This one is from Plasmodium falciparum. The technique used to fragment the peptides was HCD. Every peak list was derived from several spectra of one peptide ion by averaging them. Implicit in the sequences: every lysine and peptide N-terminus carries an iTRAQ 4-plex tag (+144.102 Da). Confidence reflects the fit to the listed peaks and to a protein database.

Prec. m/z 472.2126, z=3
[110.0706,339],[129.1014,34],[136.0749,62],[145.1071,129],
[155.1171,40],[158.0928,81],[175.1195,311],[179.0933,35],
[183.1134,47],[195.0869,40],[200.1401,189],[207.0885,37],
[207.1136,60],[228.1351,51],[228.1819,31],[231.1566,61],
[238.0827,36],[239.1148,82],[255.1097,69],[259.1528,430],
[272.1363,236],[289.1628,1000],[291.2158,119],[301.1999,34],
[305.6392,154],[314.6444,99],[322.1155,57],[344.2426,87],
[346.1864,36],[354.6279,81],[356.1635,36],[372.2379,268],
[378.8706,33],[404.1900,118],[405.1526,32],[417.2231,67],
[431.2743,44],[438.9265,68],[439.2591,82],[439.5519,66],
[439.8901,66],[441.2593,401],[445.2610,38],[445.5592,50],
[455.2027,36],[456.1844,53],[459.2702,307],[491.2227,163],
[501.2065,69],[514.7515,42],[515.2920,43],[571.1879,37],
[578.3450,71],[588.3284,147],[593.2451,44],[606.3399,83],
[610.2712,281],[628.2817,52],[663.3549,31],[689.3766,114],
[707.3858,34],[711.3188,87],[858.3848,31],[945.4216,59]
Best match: NISFTHS(ph)DNR
Assignment confidence: moderate
Competing matches: NISFT(ph)HSDNR (very weak)
The doubt is over which residue is modified.
Ions assigned (first sequence): 289.1628: y2, 259.1528: b1, 441.2593: b3-H2O, 110.0706: immonium H, 175.1195: y1, 459.2702: b3, 610.2712: y5-H3PO4, 372.2379: b2, 272.1363: y2-NH3, 305.6392: y5-H3PO4^2+, 588.3284: b4-H2O, 145.1071: cleaved tag, 404.1900: y3, 689.3766: b5-H2O, 711.3188: y6-H3PO4, 344.2426: a2, 606.3399: b4, 239.1148: internal TH, 354.6279: y5^2+, 158.0928: y1-NH3, 578.3450: a4, 439.8901: precursor-H3PO4^3+ isotope, 439.5519: precursor-H3PO4^3+, 231.1566: a1, 945.4216: y8-H3PO4, 431.2743: a3, 514.7515: b8-H3PO4^2+, 571.1879: y4, 356.1635: y6-H3PO4^2+, 707.3858: b5, 405.1526: y6^2+, 858.3848: y7-H3PO4